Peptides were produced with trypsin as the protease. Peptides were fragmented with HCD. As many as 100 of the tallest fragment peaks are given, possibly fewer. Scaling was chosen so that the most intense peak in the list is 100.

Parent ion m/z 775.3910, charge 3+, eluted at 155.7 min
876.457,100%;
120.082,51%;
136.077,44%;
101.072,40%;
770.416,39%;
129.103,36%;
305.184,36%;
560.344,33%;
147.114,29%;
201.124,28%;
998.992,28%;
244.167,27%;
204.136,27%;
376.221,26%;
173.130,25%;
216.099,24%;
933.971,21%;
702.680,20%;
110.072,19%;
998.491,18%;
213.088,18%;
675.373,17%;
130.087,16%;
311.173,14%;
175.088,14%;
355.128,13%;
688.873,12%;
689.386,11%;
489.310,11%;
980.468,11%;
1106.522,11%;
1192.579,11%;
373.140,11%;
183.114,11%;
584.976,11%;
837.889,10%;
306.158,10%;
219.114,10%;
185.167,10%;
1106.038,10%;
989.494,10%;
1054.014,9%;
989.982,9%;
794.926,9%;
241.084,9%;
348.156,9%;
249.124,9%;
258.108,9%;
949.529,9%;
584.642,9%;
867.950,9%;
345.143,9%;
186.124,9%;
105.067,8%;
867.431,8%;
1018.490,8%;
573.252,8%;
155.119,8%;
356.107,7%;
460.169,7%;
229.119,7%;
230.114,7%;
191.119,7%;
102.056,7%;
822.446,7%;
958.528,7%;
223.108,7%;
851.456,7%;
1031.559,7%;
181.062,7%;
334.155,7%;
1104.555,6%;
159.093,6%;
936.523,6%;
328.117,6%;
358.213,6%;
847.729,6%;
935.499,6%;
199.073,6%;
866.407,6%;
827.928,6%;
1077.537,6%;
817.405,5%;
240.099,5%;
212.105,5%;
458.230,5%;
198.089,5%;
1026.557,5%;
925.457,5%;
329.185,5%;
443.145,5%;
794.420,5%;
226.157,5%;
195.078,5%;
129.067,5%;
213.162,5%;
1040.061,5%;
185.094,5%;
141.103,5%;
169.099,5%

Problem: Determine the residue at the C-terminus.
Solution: Lysine, K.

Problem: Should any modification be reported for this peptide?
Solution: Yes, modified as follows: deamidation on N15.

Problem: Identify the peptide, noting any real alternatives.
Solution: LSQEDPDYGIRDLFN(deam)AIATGK (near certain)

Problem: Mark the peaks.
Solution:
101.072  imm(Q)
102.056  imm(E)
120.082  imm(F)
129.103  y1-H2O
130.087  y1-NH3
136.077  imm(Y)
147.114  y1
173.130  a2
183.114  b2-H2O
185.094  int(DP-CO)
186.124  y2-H2O
198.089  int(SQ-H2O)
201.124  b2
204.136  y2
212.105  int(ATG-H2O)
213.088  int(DP)
216.099  int(SQ)
229.119  int(DL)
230.114  int(ATG)
240.099  int(QE-H2O)
258.108  int(QE)
305.184  y3
311.173  b3-H2O
328.117  int(DPD)
329.185  b3
345.143  int(SQE)
355.128  int(QED-H2O)
358.213  y4-H2O
373.140  int(QED)
376.221  y4
458.230  b4
460.169  int(SQED)
489.310  y5
560.344  y6
573.252  b5
675.373  y7
770.416  y14 2+
822.446  y8
827.928  y15 2+
867.950  y16-NH3 2+
876.457  y16 2+
925.457  y17-NH3 2+
933.971  y17 2+
989.494  y18-H2O 2+
989.982  y18-NH3 2+
998.491  y18 2+
998.992  y18 2+ isotope
1054.014  y19-NH3 2+
1106.038  y20 2+

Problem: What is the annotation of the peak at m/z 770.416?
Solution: The ion y14 2+ gives the peak at m/z 770.416; it corresponds to the last 14 residues (YGIRDLFNAIATGK), charge 2+.

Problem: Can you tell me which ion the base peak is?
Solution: m/z 876.457 = y16 2+; the last 16 residues (PDYGIRDLFNAIATGK), charge 2+.

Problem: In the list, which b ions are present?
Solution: b2, b3, b4 and b5.

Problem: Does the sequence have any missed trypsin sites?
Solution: The count is 1, after R11.